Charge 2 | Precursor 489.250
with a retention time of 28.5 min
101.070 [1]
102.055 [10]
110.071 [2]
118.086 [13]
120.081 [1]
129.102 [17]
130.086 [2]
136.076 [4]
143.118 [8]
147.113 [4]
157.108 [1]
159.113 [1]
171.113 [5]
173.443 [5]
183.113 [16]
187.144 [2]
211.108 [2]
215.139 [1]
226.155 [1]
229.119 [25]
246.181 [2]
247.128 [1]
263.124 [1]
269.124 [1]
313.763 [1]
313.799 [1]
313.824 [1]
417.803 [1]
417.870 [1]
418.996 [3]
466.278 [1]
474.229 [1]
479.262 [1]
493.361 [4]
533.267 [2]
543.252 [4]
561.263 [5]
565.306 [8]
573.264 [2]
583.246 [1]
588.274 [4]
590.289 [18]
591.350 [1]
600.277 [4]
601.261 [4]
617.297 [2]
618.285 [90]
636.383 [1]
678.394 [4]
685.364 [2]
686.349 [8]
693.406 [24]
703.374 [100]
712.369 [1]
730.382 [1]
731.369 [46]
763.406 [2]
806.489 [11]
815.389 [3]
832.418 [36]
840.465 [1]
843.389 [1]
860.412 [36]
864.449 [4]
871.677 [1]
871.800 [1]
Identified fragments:
| m/z | ion |
|---|---|
| 118.086 | y1 +V |
| 247.128 | y2 +E |
| 474.229 | b4 |
| 561.263 | b5 +S |
| 618.285 | b6 +G |
| 731.369 | b7 +I |
| 860.412 | b8 +E |
| 229.119 | y2-H2O |
| 269.124 | b2-NH3 |
| 543.252 | b5-H2O |
| 600.277 | b6-H2O |
| 601.261 | b6-NH3 |
| 843.389 | b8-NH3 |
| 533.267 | a5 |
| 590.289 | a6 |
| 703.374 | a7 |
| 832.418 | a8 |
| 143.118 | GI-CO internal |
| 171.113 | GI internal |
| 102.055 | E immonium |
Putative IDs: {"RETSSGIEV": "99%"}
Theoretical neutral mass: 976.4825 Da; Share of listed intensity explained: 72%; Bonds covered: 5 of 8; Protein match: DDB1- and CUL4-associated factor 8 (DCAF8, Q5TAQ9); Residues: 33-41; Protein's organism: Homo sapiens; Measured neutral mass: 976.485 Da; Residues the ladder does not order: R1-S4

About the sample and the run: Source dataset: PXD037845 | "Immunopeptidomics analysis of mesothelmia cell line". Source species: Homo sapiens. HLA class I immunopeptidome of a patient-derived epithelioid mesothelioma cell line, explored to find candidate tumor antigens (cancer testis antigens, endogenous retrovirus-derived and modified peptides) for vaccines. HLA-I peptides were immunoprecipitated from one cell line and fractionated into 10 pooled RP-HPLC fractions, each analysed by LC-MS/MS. No enzymatic digestion preceded the measurement of these peptides. Spectra from Orbitrap Fusion.